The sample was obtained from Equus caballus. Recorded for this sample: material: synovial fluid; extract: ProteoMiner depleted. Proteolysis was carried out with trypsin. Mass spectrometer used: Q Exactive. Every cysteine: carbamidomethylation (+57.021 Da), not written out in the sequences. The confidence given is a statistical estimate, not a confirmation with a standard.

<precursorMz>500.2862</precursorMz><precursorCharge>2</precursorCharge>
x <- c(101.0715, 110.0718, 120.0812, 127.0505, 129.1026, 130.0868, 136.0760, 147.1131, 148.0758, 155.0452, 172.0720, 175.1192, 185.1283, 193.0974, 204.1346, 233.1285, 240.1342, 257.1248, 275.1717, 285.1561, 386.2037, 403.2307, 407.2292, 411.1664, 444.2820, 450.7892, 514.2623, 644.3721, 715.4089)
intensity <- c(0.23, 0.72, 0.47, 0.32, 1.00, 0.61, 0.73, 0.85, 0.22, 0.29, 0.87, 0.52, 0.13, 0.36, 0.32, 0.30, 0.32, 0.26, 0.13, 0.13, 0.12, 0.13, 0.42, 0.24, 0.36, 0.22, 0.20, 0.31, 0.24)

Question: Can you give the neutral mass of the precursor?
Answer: Take the m/z, subtract 1.00728, multiply what remains by 2, and you get 998.558 Da.

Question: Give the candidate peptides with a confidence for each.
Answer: GNLAIQQAGK
Est. probability: 0.99
Competing matches: none

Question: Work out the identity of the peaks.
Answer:
- 147.1131: y1+
- 204.1346: y2+
- 275.1717: y3+
- 403.2307: y4+
- 644.3721: y6+
- 715.4089: y7+
- 172.0720: b2+
- 285.1561: b3+
- 129.1026: y1-H2O+
- 130.0868: y1-NH3+
- 386.2037: y4-NH3+
- 514.2623: y5-NH3+
- 155.0452: b2-NH3+
- 257.1248: QAG internal
- 101.0715: immonium Q